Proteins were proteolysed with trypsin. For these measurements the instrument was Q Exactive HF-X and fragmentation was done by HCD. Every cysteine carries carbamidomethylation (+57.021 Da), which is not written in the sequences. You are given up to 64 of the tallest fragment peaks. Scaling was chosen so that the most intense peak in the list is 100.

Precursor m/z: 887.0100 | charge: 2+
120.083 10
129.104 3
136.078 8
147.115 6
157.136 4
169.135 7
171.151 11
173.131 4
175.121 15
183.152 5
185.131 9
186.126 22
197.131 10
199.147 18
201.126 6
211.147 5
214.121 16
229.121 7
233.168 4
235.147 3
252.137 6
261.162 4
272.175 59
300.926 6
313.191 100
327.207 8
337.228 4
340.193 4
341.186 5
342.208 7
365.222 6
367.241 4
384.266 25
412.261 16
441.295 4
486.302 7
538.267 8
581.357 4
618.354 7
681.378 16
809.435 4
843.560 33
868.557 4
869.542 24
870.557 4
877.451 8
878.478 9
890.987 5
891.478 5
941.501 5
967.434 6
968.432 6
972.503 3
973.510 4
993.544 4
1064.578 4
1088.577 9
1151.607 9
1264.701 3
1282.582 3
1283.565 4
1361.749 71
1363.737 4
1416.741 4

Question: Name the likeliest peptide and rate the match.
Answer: VVNVPLSADFITQLEK (0.99)

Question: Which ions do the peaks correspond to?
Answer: 120.083 F immonium, 129.104 y1-H2O, 147.115 y1, 169.135 internal VP-CO, 171.151 a2, 173.131 internal LS-CO, 183.152 internal PL-CO, 186.126 internal VN-CO, 197.131 internal VP, 199.147 b2, 201.126 internal LS, 211.147 internal PL, 214.121 internal VN, 233.168 internal FI-CO, 261.162 internal FI, 313.191 b3, 384.266 a4, 412.261 b4, 618.354 y5, 681.378 y12^2, 993.544 y8, 1064.578 y9, 1151.607 y10, 1264.701 y11, 1361.749 y12

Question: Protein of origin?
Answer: DUF1015 family protein (RAK27_00850, A0AAW9JYB5, Carnobacterium maltaromaticum), residues 260 to 275.

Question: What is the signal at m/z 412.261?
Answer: Peak m/z 412.261 -> b4: the first 4 residues (VVNV), charge 1+.

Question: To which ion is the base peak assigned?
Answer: For m/z 313.191, the assignment is b3: the first 3 residues (VVN), charge 1+.

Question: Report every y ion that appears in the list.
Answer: y1, y5, y8, y9, y10, y11 and y12.